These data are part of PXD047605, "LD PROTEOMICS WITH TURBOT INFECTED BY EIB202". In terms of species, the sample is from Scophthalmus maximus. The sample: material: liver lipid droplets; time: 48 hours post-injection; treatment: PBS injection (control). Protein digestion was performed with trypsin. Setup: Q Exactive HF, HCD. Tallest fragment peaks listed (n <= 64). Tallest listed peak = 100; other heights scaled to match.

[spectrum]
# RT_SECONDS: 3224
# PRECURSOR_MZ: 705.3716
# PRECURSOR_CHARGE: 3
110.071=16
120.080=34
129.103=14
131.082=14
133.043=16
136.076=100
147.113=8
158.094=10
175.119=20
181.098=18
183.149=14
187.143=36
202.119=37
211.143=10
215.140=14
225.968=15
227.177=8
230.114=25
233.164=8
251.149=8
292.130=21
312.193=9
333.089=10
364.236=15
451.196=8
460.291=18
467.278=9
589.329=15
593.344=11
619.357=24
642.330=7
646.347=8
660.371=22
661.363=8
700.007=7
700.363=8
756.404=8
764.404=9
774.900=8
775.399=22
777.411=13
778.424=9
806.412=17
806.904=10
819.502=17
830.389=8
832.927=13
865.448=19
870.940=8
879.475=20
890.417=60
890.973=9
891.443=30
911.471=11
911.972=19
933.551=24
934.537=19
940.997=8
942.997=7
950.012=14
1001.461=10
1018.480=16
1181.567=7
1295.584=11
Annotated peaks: 136.076 Imm-Y | 890.417 y8 | 202.119 a2 | 230.114 b2 | 933.551 b8 | 775.399 y7 | 660.371 y6 | 292.130 internal-YQ | 175.119 y1 | 911.972 b16-NH3++ isotope | 460.291 y4 | 819.502 b7 | 1018.480 y9 | 110.071 Imm-H | 364.236 internal-IIH | 589.329 y5 | 131.082 a1 | 593.344 b5 | 1295.584 y11 | 911.471 b16-NH3++ | 1001.461 y9-NH3 | 158.094 y1-NH3 | 467.278 b8++ | 251.149 internal-IH | 227.177 internal-II | 942.997 y16++
What it could be:
1) [Carbamidomethyl]-TAIIHLINYQDDAELATR | 55%
2) other | 45%
Neutral mass: 2113.093 Da